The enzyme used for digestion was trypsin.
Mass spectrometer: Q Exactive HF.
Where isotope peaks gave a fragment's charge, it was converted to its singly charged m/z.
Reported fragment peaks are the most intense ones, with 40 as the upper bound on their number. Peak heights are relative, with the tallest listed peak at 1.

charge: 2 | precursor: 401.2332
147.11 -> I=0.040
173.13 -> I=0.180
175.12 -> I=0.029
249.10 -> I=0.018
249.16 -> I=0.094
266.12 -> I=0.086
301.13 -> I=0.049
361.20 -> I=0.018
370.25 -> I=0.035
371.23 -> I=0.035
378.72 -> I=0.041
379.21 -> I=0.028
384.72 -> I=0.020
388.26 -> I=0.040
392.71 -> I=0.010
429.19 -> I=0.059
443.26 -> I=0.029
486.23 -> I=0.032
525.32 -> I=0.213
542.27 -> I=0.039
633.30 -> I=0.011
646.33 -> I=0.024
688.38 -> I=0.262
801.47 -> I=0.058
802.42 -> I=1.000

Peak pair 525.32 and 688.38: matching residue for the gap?
They sit 163.06 apart, and that matches tyrosine (Y) (residue mass 163.06).

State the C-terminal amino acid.
That is lysine (K).

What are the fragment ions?
mz,ion
147.11,y1
388.26,y4
525.32,y5
688.38,y6
370.25,y4-H2O
371.23,y4-NH3
249.16,a2
379.21,internal HALG

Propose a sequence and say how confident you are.
LYHALGK
Confidence: high, 98%

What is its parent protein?
Anaphase-promoting complex subunit 5 (Anapc5, Q8BTZ4), residues 705 to 711.